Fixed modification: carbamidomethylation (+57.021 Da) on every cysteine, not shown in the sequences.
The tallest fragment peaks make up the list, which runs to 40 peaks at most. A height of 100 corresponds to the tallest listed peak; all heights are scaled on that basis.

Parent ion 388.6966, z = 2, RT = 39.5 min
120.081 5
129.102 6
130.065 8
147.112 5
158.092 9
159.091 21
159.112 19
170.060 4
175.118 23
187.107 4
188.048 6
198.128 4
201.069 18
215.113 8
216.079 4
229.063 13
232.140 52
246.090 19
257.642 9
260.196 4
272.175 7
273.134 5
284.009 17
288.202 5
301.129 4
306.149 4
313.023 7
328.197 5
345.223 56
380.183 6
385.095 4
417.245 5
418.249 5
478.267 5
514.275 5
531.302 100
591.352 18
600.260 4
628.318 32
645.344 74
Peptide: MNWLGR 99%
Elemental formula: C34H53N11O8S | Share of listed intensity explained: 72% | Organism: Homo sapiens | Measured neutral mass: 775.379 Da
Peak annotations: 158.092 y1-NH3+, 159.091 immonium W, 175.118 y1+, 215.113 y2-NH3+, 229.063 b2-NH3+, 232.140 y2+, 246.090 b2+, 257.642 y4-NH3++, 273.134 internal-NW-CO, 301.129 internal-NW, 328.197 y3-NH3+, 345.223 y3+, 380.183 precursor-NH3++, 514.275 y4-NH3+, 531.302 y4+, 628.318 y5-NH3+, 645.344 y5+

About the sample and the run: Sample origin: Homo sapiens. Enzyme: trypsin. Fragmented using HCD.